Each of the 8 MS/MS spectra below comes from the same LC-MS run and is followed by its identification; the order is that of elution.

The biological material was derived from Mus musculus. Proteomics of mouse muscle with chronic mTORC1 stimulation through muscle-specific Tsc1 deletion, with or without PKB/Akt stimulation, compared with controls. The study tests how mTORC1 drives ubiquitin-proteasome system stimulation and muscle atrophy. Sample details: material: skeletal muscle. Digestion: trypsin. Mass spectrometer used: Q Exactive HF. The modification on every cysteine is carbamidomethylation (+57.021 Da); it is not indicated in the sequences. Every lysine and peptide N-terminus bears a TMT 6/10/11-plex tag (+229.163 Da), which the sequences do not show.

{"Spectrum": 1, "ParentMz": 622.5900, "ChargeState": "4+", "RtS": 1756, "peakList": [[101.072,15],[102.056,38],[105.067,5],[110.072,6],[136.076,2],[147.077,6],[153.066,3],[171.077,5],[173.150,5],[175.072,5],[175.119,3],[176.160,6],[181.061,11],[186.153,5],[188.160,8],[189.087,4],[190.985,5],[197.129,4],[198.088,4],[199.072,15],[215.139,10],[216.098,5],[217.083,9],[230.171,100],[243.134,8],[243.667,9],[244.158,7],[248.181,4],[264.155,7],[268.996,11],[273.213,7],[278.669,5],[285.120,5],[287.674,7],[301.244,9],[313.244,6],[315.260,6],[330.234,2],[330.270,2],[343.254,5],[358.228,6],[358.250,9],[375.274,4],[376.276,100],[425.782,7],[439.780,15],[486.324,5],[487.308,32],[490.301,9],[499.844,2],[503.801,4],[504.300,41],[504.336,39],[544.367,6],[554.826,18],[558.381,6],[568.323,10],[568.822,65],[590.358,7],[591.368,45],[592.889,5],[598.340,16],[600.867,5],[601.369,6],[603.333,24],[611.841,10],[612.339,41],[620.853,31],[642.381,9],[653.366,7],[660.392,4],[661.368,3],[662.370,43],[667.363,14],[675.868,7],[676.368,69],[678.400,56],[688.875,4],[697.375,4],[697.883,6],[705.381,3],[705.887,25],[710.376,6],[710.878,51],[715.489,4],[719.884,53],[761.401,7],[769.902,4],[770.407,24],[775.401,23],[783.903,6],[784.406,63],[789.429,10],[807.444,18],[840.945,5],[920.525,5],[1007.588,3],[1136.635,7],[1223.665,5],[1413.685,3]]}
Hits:
1) QKYEESQSELESSQK (near certain)
Share of listed intensity explained: 70% | Backbone bonds with an ion: 14 of 14 | Observed mass: 2486.331 Da
Interpreted peaks: 376.276 [y1] | 504.336 [y2] | 591.368 [y3] | 678.400 [y4] | 807.444 [y5] | 920.525 [y6] | 358.228 [b1] | 715.489 [b2] | 358.250 [b2++] | 439.780 [b3++] | 1007.588 [b4] | 504.300 [b4++] | 1136.635 [b5] | 568.822 [b5++] | 1223.665 [b6] | 612.339 [b6++] | 676.368 [b7++] | 719.884 [b8++] | 784.406 [b9++] | 840.945 [b10++] | 486.324 [y2-H2O] | 487.308 [y2-NH3] | 244.158 [y2-NH3++] | 287.674 [y3-NH3++] | 660.392 [y4-H2O] | 661.368 [y4-NH3] | 789.429 [y5-H2O] | 603.333 [b6-H2O++] | 667.363 [b7-H2O++] | 710.878 [b8-H2O++] | 775.401 [b9-H2O++] | 330.234 [a1] | 147.077 [int(SS-CO)] | 175.072 [int(SS)] | 189.087 [int(ES-CO)] | 198.088 [int(SQ-H2O)] | 199.072 [int(ES-H2O)] | 215.139 [int(EL-CO)] | 216.098 [int(SQ)] | 217.083 [int(ES)] | 243.134 [int(EL)] | 101.072 [imm. Q] | 102.056 [imm. E] | 136.076 [imm. Y] | 230.171 [whole tag]

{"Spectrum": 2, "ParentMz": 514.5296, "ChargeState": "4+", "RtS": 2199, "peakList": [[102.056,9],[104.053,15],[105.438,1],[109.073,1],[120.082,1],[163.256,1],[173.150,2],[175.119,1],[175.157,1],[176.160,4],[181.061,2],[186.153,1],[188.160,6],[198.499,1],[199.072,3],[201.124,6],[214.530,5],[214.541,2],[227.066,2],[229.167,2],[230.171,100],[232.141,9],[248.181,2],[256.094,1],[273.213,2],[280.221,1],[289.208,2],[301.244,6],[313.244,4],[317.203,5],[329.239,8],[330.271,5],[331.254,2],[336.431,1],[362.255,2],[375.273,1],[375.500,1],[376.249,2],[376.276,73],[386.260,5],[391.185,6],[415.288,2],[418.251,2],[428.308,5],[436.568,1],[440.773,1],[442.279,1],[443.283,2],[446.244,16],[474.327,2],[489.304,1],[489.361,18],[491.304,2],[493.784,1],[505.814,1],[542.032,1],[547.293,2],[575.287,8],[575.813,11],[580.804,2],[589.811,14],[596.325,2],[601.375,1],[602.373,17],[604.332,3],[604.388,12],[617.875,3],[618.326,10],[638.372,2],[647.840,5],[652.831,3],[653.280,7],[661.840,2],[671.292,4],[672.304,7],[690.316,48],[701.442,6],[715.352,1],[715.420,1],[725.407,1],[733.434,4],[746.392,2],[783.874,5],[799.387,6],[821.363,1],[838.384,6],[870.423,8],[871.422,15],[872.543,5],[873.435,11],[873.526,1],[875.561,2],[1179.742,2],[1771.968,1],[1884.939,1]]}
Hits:
1) SEEDMKGSEDLK (near certain)
Share of listed intensity explained: 60% | Backbone bonds with an ion: 11 of 11 | Observed mass: 2054.089 Da
Interpreted peaks: 376.276 [y1] | 489.361 [y2] | 604.388 [y3] | 733.434 [y4] | 617.875 [y7++] | 317.203 [b1] | 446.244 [b2] | 575.287 [b3] | 690.316 [b4] | 821.363 [b5] | 589.811 [b6++] | 618.326 [b7++] | 661.840 [b8++] | 783.874 [b10++] | 715.420 [y4-H2O] | 672.304 [b4-H2O] | 580.804 [b6-H2O++] | 652.831 [b8-H2O++] | 289.208 [a1] | 418.251 [a2] | 547.293 [a3] | 415.288 [int(KG)] | 489.304 [int(MK)] | 604.332 [int(DMK)] | 102.056 [imm. E] | 104.053 [imm. M] | 230.171 [whole tag]

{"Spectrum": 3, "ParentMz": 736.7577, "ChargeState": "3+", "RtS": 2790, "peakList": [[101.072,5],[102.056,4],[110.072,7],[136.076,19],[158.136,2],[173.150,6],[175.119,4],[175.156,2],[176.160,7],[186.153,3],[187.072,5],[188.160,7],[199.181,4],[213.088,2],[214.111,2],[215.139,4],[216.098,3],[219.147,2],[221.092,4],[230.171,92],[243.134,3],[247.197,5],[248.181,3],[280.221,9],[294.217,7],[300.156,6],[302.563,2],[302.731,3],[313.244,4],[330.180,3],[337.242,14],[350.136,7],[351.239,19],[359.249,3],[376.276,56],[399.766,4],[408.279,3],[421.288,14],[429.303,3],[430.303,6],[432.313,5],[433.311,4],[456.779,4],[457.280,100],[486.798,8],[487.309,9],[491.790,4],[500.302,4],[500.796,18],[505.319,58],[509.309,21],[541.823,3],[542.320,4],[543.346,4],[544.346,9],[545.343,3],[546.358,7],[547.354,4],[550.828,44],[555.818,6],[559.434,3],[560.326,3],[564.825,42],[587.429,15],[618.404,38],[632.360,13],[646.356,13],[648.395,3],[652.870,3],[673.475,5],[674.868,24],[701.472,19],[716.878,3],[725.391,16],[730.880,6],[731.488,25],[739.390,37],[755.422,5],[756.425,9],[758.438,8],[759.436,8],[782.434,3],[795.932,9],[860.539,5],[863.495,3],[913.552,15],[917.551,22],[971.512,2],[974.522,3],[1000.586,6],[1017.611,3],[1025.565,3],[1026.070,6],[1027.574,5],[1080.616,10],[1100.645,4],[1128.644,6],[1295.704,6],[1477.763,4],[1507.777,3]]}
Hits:
1) KNPDSQYGELIEK (near certain)
Share of listed intensity explained: 69% | Backbone bonds with an ion: 12 of 12 | Observed mass: 2207.251 Da
Interpreted peaks: 376.276 [y1] | 505.319 [y2] | 618.404 [y3] | 731.488 [y4] | 917.551 [y6] | 1080.616 [y7] | 1295.704 [y9] | 1507.777 [y11] | 587.429 [b1] | 294.217 [b1++] | 701.472 [b2] | 351.239 [b2++] | 399.766 [b3++] | 913.552 [b4] | 457.280 [b4++] | 1000.586 [b5] | 500.796 [b5++] | 1128.644 [b6] | 564.825 [b6++] | 646.356 [b7++] | 674.868 [b8++] | 1477.763 [b9] | 739.390 [b9++] | 795.932 [b10++] | 359.249 [y1-NH3] | 487.309 [y2-H2O] | 491.790 [b5-H2O++] | 555.818 [b6-H2O++] | 730.880 [b9-NH3++] | 559.434 [a1] | 673.475 [a2] | 1100.645 [a6] | 187.072 [int(GE)] | 213.088 [int(PD)] | 215.139 [int(EL-CO)] | 216.098 [int(SQ)] | 221.092 [int(YG)] | 243.134 [int(EL)] | 300.156 [int(GEL)] | 350.136 [int(YGE)] | 101.072 [imm. Q] | 102.056 [imm. E] | 136.076 [imm. Y] | 230.171 [whole tag]

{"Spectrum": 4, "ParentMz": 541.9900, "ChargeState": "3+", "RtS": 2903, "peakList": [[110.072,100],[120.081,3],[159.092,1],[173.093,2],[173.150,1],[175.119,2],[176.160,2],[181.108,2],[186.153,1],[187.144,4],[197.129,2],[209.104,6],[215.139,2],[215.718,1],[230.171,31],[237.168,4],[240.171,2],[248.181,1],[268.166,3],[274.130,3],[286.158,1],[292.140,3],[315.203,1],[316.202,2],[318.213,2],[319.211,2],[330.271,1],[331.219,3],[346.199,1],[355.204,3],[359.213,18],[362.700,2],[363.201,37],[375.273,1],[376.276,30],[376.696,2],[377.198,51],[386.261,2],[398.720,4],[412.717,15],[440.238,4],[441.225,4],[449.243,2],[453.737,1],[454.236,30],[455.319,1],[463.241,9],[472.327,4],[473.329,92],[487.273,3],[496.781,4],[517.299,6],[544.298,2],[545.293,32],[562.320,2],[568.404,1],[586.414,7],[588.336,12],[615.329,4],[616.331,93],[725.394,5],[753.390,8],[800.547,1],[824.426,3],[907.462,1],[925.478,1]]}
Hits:
1) EWAHATIIPK (very likely)
Share of listed intensity explained: 83% | Backbone bonds with an ion: 9 of 9 | Observed mass: 1622.948 Da
Interpreted peaks: 376.276 [y1] | 473.329 [y2] | 237.168 [y2++] | 586.414 [y3] | 800.547 [y5] | 359.213 [b1] | 545.293 [b2] | 616.331 [b3] | 753.390 [b4] | 377.198 [b4++] | 824.426 [b5] | 412.717 [b5++] | 925.478 [b6] | 463.241 [b6++] | 455.319 [y2-H2O] | 568.404 [y3-H2O] | 907.462 [b6-H2O] | 454.236 [b6-H2O++] | 331.219 [a1] | 517.299 [a2] | 588.336 [a3] | 725.394 [a4] | 173.093 [int(AT)] | 181.108 [int(AH-CO)] | 187.144 [int(TI-CO)] | 197.129 [int(TI-H2O)] | 209.104 [int(AH)] | 215.139 [int(TI)] | 110.072 [imm. H] | 159.092 [imm. W] | 230.171 [whole tag]

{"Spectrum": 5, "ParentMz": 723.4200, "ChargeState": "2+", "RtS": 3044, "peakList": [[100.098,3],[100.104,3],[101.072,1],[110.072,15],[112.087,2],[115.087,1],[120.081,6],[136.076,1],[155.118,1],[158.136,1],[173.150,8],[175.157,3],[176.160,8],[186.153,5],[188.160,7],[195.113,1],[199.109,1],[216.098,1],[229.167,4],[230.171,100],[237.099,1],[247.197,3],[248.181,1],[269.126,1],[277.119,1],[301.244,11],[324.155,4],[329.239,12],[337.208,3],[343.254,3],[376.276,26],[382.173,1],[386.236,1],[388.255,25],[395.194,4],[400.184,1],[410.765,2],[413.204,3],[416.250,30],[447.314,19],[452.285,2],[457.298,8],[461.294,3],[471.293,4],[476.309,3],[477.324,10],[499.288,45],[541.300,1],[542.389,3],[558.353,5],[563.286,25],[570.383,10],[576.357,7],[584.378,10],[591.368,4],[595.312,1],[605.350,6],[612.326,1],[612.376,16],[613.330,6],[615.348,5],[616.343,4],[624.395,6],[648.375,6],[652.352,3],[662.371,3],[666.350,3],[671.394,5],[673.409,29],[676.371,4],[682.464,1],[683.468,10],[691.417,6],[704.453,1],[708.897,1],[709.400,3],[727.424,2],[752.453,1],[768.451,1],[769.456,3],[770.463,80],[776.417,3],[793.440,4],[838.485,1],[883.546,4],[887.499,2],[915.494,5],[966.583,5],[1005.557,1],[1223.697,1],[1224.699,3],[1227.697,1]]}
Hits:
1) WM[+15.9949]IPPEAK (near certain)
Share of listed intensity explained: 62% | Backbone bonds with an ion: 7 of 7 | Observed mass: 1444.825 Da
Interpreted peaks: 376.276 [y1] | 447.314 [y2] | 576.357 [y3] | 673.409 [y4] | 337.208 [y4++] | 770.463 [y5] | 883.546 [y6] | 416.250 [b1] | 563.286 [b2] | 676.371 [b3] | 752.453 [y5-H2O] | 966.583 [y7-CH4SO] | 499.288 [b2-CH4SO] | 612.376 [b3-CH4SO] | 388.255 [a1] | 648.375 [a3] | 691.417 [precursor-CH4SO++] | 324.155 [int(PPE)] | 395.194 [int(PPEA)] | 230.171 [whole tag]
Likely also present: VQLLHTQNTSLINTK, 3+, precursor 723.44. Ions: 457.298 [b2] | 477.324 [y2] | 570.383 [b3] | 591.368 [y3] | 683.468 [b4] | 704.453 [y4]

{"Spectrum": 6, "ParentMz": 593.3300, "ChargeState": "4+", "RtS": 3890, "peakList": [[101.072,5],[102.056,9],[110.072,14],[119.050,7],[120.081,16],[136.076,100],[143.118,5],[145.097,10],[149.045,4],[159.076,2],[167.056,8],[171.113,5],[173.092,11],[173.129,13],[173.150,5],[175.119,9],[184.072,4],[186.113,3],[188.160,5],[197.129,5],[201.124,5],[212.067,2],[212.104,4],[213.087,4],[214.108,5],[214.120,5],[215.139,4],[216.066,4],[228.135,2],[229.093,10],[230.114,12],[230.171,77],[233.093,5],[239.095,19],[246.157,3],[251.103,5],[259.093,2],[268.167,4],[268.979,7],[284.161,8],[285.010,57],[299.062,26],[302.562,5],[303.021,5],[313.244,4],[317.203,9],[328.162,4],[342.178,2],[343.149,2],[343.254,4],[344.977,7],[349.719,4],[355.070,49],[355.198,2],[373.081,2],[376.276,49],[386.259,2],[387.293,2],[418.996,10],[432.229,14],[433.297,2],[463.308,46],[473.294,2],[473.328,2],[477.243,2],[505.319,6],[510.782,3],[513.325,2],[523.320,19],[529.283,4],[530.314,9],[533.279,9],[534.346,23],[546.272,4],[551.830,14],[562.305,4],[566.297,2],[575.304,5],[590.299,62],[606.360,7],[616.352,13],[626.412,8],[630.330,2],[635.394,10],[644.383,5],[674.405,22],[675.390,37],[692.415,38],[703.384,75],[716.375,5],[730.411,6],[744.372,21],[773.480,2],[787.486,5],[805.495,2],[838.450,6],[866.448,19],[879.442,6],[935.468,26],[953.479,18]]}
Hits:
1) SDTGLYSITAVNNLGTASK (near certain)
Share of listed intensity explained: 61% | Backbone bonds with an ion: 13 of 18 | Observed mass: 2369.291 Da
Interpreted peaks: 376.276 [y1] | 463.308 [y2] | 534.346 [y3] | 635.394 [y4] | 692.415 [y5] | 805.495 [y6] | 317.203 [b1] | 432.229 [b2] | 533.279 [b3] | 590.299 [b4] | 703.384 [b5] | 866.448 [b6] | 953.479 [b7] | 674.405 [y5-H2O] | 675.390 [y5-NH3] | 787.486 [y6-H2O] | 935.468 [b7-H2O] | 562.305 [a4] | 838.450 [a6] | 143.118 [int(GL-CO)] | 145.097 [int(TA-CO)] | 159.076 [int(TG)] | 171.113 [int(GL)] | 173.092 [int(TA)] | 173.129 [int(SI-CO)] | 197.129 [int(IT-H2O)] | 201.124 [int(SI)] | 212.104 [int(GTA-H2O)] | 214.120 [int(VN)] | 215.139 [int(IT)] | 228.135 [int(NL)] | 229.093 [int(NN)] | 230.114 [int(GTA)] | 233.093 [int(YS-H2O)] | 251.103 [int(YS)] | 328.162 [int(VNN)] | 342.178 [int(NNL)] | 136.076 [imm. Y] | 230.171 [whole tag]

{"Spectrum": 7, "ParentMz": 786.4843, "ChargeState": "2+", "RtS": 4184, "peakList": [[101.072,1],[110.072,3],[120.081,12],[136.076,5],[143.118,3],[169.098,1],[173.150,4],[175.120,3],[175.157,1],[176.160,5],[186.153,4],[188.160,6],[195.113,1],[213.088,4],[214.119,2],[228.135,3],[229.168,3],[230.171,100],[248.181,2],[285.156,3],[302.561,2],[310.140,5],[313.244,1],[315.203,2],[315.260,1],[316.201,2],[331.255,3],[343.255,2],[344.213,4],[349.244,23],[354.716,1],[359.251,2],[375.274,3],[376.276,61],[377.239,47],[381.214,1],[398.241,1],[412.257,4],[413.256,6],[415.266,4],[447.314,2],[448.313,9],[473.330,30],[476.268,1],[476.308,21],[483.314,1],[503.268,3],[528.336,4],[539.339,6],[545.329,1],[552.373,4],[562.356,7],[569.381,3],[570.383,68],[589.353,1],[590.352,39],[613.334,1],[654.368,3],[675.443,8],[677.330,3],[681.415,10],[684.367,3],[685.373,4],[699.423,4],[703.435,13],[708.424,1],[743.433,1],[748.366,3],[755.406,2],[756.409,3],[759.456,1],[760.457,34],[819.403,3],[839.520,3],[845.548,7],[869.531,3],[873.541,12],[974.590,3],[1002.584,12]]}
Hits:
1) FVNLGIEPPK (near certain)
Share of listed intensity explained: 79% | Backbone bonds with an ion: 9 of 9 | Observed mass: 1570.954 Da
Interpreted peaks: 376.276 [y1] | 473.330 [y2] | 570.383 [y3] | 699.423 [y4] | 869.531 [y6] | 377.239 [b1] | 476.308 [b2] | 590.352 [b3] | 703.435 [b4] | 760.457 [b5] | 873.541 [b6] | 1002.584 [b7] | 359.251 [y1-NH3] | 552.373 [y3-H2O] | 681.415 [y4-H2O] | 398.241 [y5-NH3++] | 743.433 [b5-NH3] | 349.244 [a1] | 448.313 [a2] | 562.356 [a3] | 675.443 [a4] | 845.548 [a6] | 974.590 [a7] | 195.113 [int(PP)] | 214.119 [int(VN)] | 228.135 [int(NL)] | 285.156 [int(NLG)] | 120.081 [imm. F] | 230.171 [whole tag]
Likely also present: NM[+15.9949]WAAFPPDVGGNVDYK, 3+, precursor 785.74. Ions: 539.339 [y2] | 654.368 [y3] | 677.330 [b3] | 748.366 [b4] | 819.403 [b5]

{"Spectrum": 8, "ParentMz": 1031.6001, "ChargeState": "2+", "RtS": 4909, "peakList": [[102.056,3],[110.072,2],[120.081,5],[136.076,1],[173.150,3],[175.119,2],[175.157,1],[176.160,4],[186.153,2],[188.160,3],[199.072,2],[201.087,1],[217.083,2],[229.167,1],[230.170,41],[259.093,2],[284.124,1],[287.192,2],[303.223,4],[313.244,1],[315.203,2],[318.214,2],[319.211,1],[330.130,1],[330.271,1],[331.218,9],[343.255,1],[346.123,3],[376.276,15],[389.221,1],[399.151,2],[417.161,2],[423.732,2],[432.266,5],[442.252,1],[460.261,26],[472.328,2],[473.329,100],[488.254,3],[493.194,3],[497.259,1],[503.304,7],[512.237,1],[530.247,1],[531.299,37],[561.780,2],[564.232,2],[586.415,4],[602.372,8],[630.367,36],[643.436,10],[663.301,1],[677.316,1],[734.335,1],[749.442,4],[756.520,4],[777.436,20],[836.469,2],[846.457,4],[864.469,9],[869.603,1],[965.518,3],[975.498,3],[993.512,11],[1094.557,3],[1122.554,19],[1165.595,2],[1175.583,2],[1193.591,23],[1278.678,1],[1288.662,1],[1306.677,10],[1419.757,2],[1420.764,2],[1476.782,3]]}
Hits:
1) TEAVFSEEALIGIPK (near certain)
Share of listed intensity explained: 90% | Backbone bonds with an ion: 14 of 14 | Observed mass: 2061.186 Da
Interpreted peaks: 376.276 [y1] | 473.329 [y2] | 586.415 [y3] | 643.436 [y4] | 756.520 [y5] | 869.603 [y6] | 331.218 [b1] | 460.261 [b2] | 531.299 [b3] | 630.367 [b4] | 777.436 [b5] | 864.469 [b6] | 993.512 [b7] | 1122.554 [b8] | 1193.591 [b9] | 1306.677 [b10] | 1419.757 [b11] | 1476.782 [b12] | 442.252 [b2-H2O] | 846.457 [b6-H2O] | 975.498 [b7-H2O] | 1175.583 [b9-H2O] | 1288.662 [b10-H2O] | 303.223 [a1] | 432.266 [a2] | 503.304 [a3] | 602.372 [a4] | 749.442 [a5] | 836.469 [a6] | 965.518 [a7] | 1094.557 [a8] | 1165.595 [a9] | 1278.678 [a10] | 199.072 [int(SE-H2O)] | 201.087 [int(EA)] | 217.083 [int(SE)] | 259.093 [int(EE)] | 330.130 [int(EEA)] | 346.123 [int(SEE)] | 417.161 [int(SEEA)] | 493.194 [int(FSEE)] | 102.056 [imm. E] | 120.081 [imm. F] | 230.170 [whole tag] | 1420.764 [b11 isotope]